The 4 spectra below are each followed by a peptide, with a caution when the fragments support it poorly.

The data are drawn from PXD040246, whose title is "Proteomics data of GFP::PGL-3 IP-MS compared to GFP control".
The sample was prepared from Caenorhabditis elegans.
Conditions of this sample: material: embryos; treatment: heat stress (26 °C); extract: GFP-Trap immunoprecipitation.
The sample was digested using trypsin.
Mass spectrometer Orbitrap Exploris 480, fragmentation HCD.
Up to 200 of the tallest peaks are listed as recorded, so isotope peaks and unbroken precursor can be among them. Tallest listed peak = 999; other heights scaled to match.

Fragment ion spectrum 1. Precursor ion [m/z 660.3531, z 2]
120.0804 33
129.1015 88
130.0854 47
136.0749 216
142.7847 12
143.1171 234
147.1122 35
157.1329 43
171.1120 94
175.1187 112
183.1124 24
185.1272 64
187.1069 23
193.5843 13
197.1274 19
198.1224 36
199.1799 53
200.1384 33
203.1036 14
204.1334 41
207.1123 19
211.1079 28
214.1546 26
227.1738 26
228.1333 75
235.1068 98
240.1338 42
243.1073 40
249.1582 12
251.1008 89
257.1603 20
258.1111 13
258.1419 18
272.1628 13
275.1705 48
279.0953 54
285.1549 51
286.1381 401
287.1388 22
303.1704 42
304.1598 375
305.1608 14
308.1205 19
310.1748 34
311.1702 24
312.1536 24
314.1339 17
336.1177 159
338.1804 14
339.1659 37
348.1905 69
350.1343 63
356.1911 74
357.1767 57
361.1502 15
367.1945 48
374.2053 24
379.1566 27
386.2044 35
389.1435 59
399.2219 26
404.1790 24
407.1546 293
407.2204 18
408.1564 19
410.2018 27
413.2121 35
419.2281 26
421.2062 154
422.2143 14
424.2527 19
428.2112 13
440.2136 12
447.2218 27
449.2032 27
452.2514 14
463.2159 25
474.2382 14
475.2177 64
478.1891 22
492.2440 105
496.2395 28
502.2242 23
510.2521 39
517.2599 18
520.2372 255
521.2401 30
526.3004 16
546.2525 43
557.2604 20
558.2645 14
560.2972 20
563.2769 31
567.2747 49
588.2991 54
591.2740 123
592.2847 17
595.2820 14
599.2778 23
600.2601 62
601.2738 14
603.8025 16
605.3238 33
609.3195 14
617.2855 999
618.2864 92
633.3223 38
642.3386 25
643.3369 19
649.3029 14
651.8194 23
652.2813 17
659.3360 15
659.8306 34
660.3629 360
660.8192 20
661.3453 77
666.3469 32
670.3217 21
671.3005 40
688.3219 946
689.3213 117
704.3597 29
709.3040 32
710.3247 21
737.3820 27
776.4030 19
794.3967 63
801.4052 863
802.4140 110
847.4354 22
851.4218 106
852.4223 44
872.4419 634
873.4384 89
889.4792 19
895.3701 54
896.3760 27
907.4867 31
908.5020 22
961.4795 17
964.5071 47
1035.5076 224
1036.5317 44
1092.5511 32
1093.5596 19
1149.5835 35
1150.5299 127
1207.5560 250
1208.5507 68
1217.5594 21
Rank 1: LNQINAVAE[+57.0215]YK
Confidence: less likely, 35%
Also possible: none of these (more likely than not, 65%)
Fragment annotation:
mz,ion
129.1015,y1-H2O
130.0854,y1-NH3
136.0749,imm. Y
147.1122,y1
200.1384,a2
211.1079,b2-NH3
228.1333,b2
310.1748,y2
338.1804,b3-H2O
339.1659,b3-NH3
356.1911,b3
452.2514,b4-NH3
474.2382,y8-NH3^2+
496.2395,y3
567.2747,y4
603.8025,y10^2+
666.3469,y5
737.3820,y6
851.4218,y7
852.4223,y7 13C
964.5071,y8

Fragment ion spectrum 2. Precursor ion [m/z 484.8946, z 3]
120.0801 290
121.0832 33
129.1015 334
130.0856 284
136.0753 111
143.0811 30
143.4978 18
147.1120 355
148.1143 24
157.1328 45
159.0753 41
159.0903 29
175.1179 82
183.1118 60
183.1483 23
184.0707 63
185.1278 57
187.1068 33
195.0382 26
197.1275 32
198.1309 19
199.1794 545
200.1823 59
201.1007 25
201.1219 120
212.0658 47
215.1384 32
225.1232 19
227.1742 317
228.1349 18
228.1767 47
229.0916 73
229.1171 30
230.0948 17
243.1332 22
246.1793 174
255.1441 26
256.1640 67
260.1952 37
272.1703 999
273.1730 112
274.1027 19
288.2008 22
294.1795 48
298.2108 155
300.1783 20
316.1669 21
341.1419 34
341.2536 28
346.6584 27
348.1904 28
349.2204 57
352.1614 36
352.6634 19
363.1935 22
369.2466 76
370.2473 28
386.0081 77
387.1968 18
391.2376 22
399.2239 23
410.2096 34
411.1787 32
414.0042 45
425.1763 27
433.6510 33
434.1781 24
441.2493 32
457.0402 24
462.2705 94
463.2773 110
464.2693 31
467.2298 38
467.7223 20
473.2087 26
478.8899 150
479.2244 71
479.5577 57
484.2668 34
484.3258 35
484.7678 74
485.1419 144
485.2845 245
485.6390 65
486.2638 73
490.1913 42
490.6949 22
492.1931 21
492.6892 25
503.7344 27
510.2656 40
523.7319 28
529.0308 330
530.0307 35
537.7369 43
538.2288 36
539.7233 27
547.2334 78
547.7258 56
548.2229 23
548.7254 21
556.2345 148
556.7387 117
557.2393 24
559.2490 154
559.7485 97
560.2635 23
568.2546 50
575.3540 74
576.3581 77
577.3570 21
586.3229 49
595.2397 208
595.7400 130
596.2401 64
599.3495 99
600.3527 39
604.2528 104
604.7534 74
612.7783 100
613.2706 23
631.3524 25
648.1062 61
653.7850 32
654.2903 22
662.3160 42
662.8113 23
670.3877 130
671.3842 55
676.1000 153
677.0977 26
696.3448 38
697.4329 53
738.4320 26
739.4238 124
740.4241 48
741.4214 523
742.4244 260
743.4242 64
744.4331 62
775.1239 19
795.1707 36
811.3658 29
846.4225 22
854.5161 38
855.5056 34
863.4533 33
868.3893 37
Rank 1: EVIPNFEPQDVK plus a calcium ion in place of two protons (+37.947 Da), site not determined
Confidence: highly likely, 90%
Also possible: -
Fragment annotation:
mz,ion
120.0801,imm. F
121.0832,imm. F 13C
129.1015,y1-H2O
130.0856,y1-NH3
147.1120,y1
148.1143,y1 13C
201.1219,a2
229.1171,b2
246.1793,y2
341.1419,int(PQD)
478.8899,p-H2O^3+
479.2244,p-H2O^3+ 13C
479.5577,p-H2O^3+ 13C2
547.2334,y9-H2O^2+
547.7258,y9-NH3^2+
548.2229,y9-NH3^2+ 13C
548.7254,y9-NH3^2+ 13C2
556.2345,y9^2+
556.7387,y9^2+ 13C
557.2393,y9^2+ 13C2
586.3229,y5
612.7783,y10^2+
662.3160,y11^2+

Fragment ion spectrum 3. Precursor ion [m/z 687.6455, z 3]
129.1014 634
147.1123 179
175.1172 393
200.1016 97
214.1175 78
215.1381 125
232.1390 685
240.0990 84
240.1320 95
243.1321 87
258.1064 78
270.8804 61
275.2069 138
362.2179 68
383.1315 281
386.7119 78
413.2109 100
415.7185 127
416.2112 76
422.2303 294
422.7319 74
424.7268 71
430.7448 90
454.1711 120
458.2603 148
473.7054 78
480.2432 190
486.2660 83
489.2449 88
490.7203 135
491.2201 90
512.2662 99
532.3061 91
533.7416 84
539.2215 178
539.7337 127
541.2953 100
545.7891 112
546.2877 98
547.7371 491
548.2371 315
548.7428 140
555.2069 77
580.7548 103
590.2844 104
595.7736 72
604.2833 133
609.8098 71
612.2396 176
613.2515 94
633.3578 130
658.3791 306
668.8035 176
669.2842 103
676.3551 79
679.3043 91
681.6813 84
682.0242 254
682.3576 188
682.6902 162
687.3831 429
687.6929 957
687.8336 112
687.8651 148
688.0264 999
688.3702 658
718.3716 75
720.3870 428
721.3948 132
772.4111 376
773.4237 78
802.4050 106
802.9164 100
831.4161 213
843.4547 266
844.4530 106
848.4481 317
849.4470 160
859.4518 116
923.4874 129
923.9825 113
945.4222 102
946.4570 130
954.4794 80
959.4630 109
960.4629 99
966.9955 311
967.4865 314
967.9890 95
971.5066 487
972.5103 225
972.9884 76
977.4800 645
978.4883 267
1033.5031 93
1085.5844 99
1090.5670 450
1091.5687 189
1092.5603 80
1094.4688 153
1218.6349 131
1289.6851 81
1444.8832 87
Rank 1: TGVHHYNGNNIELGTAC[+47.9847]GR
Confidence: highly likely, 90%
Also possible: -
Mods: trioxidation on C17; Calculated mass: 2059.9130 Da; Explained intensity: 19%
Fragment annotation:
mz,ion
175.1172,y1
232.1390,y2
240.1320,b3-H2O
383.1315,y3
454.1711,y4
490.7203,b9^2+
491.2201,b9^2+ 13C
539.2215,b10-NH3^2+
547.7371,b10^2+
548.2371,b10^2+ 13C
548.7428,b10^2+ 13C2
555.2069,y5
595.7736,b11-NH3^2+
604.2833,b11^2+
612.2396,y6
668.8035,b12^2+
1094.4688,b10

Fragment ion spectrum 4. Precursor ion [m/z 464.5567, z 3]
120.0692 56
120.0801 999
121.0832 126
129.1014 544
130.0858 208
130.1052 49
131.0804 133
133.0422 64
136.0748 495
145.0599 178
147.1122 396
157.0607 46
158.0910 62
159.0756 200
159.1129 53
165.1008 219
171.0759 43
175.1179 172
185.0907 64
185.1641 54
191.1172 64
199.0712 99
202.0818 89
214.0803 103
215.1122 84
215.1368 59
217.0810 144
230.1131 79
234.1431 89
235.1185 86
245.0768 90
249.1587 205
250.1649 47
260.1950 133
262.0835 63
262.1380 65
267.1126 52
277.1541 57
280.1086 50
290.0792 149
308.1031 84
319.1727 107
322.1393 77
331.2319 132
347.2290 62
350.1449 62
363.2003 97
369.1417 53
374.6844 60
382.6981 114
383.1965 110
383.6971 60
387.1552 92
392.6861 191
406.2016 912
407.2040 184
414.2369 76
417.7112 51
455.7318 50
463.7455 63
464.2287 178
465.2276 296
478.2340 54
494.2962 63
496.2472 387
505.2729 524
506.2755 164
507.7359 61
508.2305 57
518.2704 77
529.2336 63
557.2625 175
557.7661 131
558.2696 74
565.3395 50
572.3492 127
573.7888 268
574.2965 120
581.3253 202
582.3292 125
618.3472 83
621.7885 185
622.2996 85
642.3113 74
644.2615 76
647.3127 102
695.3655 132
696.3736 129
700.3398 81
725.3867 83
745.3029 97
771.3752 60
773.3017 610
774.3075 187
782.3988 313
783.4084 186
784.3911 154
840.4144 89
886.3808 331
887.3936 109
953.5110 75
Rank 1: DEDRQELVSSGR with an M+1 precursor
Confidence: almost certain, 99%
Also possible: -
Mods: none; Calculated mass: 1389.6484 Da; Explained intensity: 28%
Fragment annotation:
mz,ion
158.0910,y1-NH3
175.1179,y1
215.1122,y2-NH3
217.0810,a2
245.0768,b2
319.1727,y3
387.1552,b6^2+
406.2016,y4
407.2040,y4 13C
505.2729,y5
506.2755,y5 13C
529.2336,int(EDRQ)
573.7888,y10^2+
618.3472,y6
644.2615,b5
745.3029,a6
773.3017,b6
774.3075,b6 13C
886.3808,b7